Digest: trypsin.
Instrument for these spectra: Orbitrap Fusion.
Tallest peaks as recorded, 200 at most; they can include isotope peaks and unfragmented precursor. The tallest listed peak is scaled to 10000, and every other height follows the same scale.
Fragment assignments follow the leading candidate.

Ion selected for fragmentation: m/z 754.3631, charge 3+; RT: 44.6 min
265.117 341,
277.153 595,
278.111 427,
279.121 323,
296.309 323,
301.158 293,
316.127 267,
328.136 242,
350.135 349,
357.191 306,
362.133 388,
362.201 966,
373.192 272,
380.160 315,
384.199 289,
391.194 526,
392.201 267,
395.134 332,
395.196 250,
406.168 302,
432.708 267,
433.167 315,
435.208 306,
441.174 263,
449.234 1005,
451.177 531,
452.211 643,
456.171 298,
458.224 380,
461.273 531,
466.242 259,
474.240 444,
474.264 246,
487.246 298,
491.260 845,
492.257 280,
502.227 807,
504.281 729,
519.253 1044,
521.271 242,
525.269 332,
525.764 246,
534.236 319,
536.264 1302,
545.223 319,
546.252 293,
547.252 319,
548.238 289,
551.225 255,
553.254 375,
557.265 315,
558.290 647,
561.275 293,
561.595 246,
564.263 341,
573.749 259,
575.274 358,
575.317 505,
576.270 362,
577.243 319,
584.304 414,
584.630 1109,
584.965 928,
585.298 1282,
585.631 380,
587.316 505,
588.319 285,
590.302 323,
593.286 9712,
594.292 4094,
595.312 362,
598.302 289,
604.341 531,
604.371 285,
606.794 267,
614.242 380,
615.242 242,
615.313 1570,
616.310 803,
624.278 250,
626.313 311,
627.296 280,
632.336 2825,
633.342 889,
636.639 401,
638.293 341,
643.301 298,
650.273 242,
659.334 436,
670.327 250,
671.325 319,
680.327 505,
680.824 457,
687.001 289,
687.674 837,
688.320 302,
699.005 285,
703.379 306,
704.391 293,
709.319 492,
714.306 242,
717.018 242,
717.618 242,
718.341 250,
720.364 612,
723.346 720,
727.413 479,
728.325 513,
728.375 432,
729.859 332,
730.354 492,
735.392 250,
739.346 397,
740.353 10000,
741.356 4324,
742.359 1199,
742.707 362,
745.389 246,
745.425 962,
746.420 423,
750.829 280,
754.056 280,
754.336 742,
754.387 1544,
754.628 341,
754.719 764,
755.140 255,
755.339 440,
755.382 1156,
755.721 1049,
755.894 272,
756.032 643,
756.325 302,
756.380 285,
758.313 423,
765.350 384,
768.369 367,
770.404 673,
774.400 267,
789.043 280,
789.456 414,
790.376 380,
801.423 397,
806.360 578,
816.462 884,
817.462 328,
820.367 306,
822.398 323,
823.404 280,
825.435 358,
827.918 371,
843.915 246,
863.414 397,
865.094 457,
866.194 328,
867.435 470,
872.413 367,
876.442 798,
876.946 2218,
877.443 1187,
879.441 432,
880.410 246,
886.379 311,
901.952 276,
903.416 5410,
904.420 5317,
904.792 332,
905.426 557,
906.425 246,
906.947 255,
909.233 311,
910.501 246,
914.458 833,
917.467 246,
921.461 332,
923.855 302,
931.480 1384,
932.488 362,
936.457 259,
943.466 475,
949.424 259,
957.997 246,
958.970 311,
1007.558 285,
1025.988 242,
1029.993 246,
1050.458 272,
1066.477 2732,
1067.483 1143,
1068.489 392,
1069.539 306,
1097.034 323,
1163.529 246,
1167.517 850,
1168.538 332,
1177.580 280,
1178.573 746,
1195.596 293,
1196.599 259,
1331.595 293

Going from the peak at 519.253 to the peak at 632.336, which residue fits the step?
The spacing of 113.083 matches leucine or isoleucine (L/I), whose residue mass is 113.084.

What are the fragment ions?
int. YT (265.117), int. YI (277.153), int. NY (278.111), int. ADY (350.135), y3 (362.201), int. INY (391.194), int. INY isotope (392.201), y4 (449.234), int. ADYT (451.177), y8++ (452.211), int. YILA (461.273), a5 (491.260), b5-NH3 (502.227), int. INYI (504.281), b5 (519.253), y5 (536.264), y6-H2O (575.274), y6 (593.286), y6 isotope (594.292), a6 (604.341), b6-NH3 (615.313), b6-NH3 isotope (616.310), b6 (632.336), b6 isotope (633.342), y12-H2O++ (714.306), b7-H2O (727.413), y7 (740.353), y7 isotope (741.356), y7 2nd isotope (742.359), b7 (745.425), y14-H2O++ (806.360), b8 (816.462), b8 isotope (817.462), y8 (903.416), y8 isotope (904.420), y8 2nd isotope (905.426), y8 3rd isotope (906.425), b9-NH3 (914.458), b9 (931.480), b9 isotope (932.488), y9 (1066.477), y9 isotope (1067.483), y9 2nd isotope (1068.489), y10 (1167.517), b11-H2O (1177.580), b11-NH3 (1178.573), b11 (1195.596), b11 isotope (1196.599)

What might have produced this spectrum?
GAINYILADYTYYFGSSSQK
Match probability: 99%

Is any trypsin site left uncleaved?
None.

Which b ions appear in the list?
b5, b6, b7, b8, b9 and b11.